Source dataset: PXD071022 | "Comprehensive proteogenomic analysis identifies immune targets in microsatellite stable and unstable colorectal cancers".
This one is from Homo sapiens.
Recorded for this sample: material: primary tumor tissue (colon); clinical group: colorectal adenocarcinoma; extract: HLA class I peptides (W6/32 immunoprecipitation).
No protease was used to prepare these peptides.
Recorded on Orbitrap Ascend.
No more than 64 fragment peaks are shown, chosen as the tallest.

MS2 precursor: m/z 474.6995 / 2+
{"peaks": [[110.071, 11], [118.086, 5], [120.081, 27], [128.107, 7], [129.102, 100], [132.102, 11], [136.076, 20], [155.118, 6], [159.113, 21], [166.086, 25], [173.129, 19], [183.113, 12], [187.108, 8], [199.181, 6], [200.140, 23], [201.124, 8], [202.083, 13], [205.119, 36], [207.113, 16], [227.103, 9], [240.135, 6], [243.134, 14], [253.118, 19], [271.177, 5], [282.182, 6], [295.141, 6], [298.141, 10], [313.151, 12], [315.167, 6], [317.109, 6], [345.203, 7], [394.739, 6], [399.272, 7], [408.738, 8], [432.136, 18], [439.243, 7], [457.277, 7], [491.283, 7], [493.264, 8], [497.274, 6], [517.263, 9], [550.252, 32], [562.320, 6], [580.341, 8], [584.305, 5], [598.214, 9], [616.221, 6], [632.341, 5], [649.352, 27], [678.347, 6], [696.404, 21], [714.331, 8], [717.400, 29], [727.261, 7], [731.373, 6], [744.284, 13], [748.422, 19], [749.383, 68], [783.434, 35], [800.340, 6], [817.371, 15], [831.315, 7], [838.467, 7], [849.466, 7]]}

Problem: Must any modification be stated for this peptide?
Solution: No reportable modification.

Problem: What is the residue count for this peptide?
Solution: Residue count: 9.

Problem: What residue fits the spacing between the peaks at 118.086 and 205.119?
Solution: Gap of 87.033 observed, consistent with residue mass 87.032 for serine (S).

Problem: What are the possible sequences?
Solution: SNDDPSQSV (99%)

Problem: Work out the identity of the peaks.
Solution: {"y(1)": 118.086, "y(2)-H2O": 187.108, "b(2)": 202.083, "y(2)": 205.119, "y(3)-H2O": 315.167, "b(3)": 317.109, "b(4)": 432.136, "y(5)": 517.263, "b(6)-H2O": 598.214, "b(6)": 616.221, "b(7)": 744.284, "b(8)": 831.315}
Probable second peptide in the scan: AKAKPEASF/2 at m/z 474.76, with y(1) 166.086, b(2) 200.140, y(2) 253.118, b(3) 271.177, b(4) 399.272, y(5) 550.252, y(6) 678.347, b(7) 696.404, y(7) 749.383, b(8) 783.434